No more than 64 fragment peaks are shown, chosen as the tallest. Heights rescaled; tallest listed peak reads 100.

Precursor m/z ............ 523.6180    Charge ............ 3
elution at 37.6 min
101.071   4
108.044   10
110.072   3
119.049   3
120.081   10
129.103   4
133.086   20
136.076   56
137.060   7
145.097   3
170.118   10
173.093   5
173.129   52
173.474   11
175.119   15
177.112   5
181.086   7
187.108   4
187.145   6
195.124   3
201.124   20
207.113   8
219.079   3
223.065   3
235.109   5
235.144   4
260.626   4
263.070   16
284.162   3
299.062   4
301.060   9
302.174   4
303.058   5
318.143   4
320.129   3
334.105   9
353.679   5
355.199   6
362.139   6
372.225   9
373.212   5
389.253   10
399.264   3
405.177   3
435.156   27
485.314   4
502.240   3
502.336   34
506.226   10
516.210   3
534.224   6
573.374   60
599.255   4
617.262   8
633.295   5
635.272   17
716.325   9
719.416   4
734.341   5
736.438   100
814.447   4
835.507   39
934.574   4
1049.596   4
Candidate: TVTAM(+15.99)DVVYALK(+86.04)R
Reliability: 90%
Close rivals: none close
Modifications: oxidation on M5 and hydroxyisobutyrylation on K12
Chemical formula: C69H117N17O22S
Theoretical neutral mass: 1567.8280 Da
Bond coverage: 11 of 12
Neutral mass: 1567.832 Da
Order taken from the database: T1-V2
Fragment ions: 736.44 is y5, 573.37 is y4, 136.08 is immonium Y, 173.13 is a2, 835.51 is y6, 502.34 is y3, 435.16 is TAM(+15.99)D internal, 201.12 is b2, 635.27 is b6, 263.07 is M(+15.99)D internal, 175.12 is y1, 389.25 is y2, 716.33 is b7-H2O, 372.23 is y2-NH3, 334.11 is AM(+15.99)D internal, 617.26 is b6-H2O, 207.11 is YA-CO internal, 362.14 is M(+15.99)DV internal, 355.20 is b4-H2O, 373.21 is b4, 734.34 is b7, 173.09 is TA internal, 235.11 is YA internal, 934.57 is y7, 1049.60 is y8, 719.42 is y5-NH3, 302.17 is b3, 485.31 is y3-NH3, 399.26 is ALK(+86.04) internal, 145.10 is TA-CO internal, 320.13 is TAM(+15.99) internal, 502.24 is b5-H2O, 284.16 is b3-H2O, 219.08 is AM(+15.99) internal

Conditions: The material is from Mus musculus. The digestion used trypsin. Fragmentation: HCD; instrument: Q Exactive Plus.